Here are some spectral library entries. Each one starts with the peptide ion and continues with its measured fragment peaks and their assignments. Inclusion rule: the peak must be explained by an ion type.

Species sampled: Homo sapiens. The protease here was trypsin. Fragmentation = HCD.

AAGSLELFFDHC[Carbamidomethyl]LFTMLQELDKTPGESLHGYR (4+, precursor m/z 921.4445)
[115.086, 49.9%] [a2]  [120.080, 21.9%] [F immonium]  [136.075, 14.3%] [Y immonium]  [143.080, 56.0%] [b2]
[200.102, 26.8%] [b3]  [269.121, 13.9%] [b4-H2O]  [287.132, 14.3%] [b4]  [382.208, 10.9%] [b5-H2O]
[532.262, 9.9%] [y4]  [622.817, 16.2%] [y11++]  [846.389, 12.9%] [b15-H2O++]  [865.420, 17.3%] [y15++]
[912.951, 16.7%] [y16-H2O++]  [987.480, 23.8%] [y17++]  [1014.467, 37.7%] [y25+++]  [1015.487, 100.0%] [y9]
[1038.010, 18.6%] [y18++]  [1052.167, 33.6%] [y26+++]  [1052.500, 74.2%] [y26+++ iso1]  [1095.176, 41.0%] [y27+++]
[1111.553, 18.2%] [y19++]  [1116.549, 24.1%] [y10]  [1132.871, 32.7%] [y28+++]  [1161.890, 21.8%] [y29+++]
[1180.890, 70.4%] [y30+++]  [1204.561, 11.8%] [y31+++]  [1244.641, 9.7%] [y11]  [1248.091, 18.9%] [y21++]
[1316.612, 9.3%] [y22++]  [1374.135, 14.7%] [y23++]  [1374.667, 12.4%] [b24-NH3++]  [1521.222, 10.2%] [y25++]
How sure: 0.99

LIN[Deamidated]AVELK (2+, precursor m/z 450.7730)
[129.102, 6.1%] [y1-H2O]  [130.086, 1.1%] [y1-NH3]  [147.112, 2.2%] [y1]  [171.113, 1.4%] [internal-AV]
[199.180, 65.9%] [a2]  [227.175, 23.0%] [b2]  [260.196, 3.8%] [y2]  [300.155, 2.2%] [internal-IN[Deamidated]A]
[342.200, 1.5%] [b3]  [371.230, 1.8%] [y3-H2O]  [415.184, 2.9%] [internal-N[Deamidated]AVE]  [488.307, 2.8%] [y4]
[559.346, 10.8%] [y5]  [674.371, 100.0%] [y6]  [787.453, 13.9%] [y7]
How sure: 0.99

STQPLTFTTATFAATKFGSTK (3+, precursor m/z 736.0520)
[120.081, 9.4%] [F immonium]  [129.102, 4.4%] [y1-H2O]  [143.081, 4.8%] [internal-AA]  [147.113, 4.3%] [y1]
[159.092, 4.6%] [y3-H2O++]  [161.092, 10.2%] [a2]  [171.077, 46.2%] [b2-H2O]  [183.150, 15.4%] [internal-PL-CO]
[189.087, 15.6%] [b2]  [211.144, 13.6%] [internal-PL]  [221.129, 4.5%] [internal-TF-CO]  [249.124, 4.1%] [internal-TF]
[294.181, 12.6%] [internal-PLT-H2O]  [299.136, 30.9%] [b3-H2O]  [312.192, 15.2%] [internal-PLT]  [392.215, 4.6%] [y4]
[539.281, 12.4%] [y5]  [630.673, 9.4%] [y18+++]  [665.846, 12.7%] [y13++]  [716.377, 14.2%] [y14++]
[716.877, 19.1%] [y14++ iso1]  [768.426, 14.1%] [y7]  [789.907, 16.5%] [y15++]  [831.429, 5.5%] [y16-H2O++]
[839.469, 18.0%] [y8]  [840.449, 28.2%] [y16++]  [896.978, 13.5%] [y17++]  [910.500, 21.8%] [y9]
[936.502, 19.9%] [y18-H2O++]  [945.505, 100.0%] [y18++]  [1001.028, 12.2%] [y19-NH3++]  [1057.563, 37.4%] [y10]
[1158.596, 23.0%] [y11]  [1229.651, 16.3%] [y12]  [1330.695, 12.8%] [y13]  [1431.742, 16.2%] [y14]
How sure: 0.99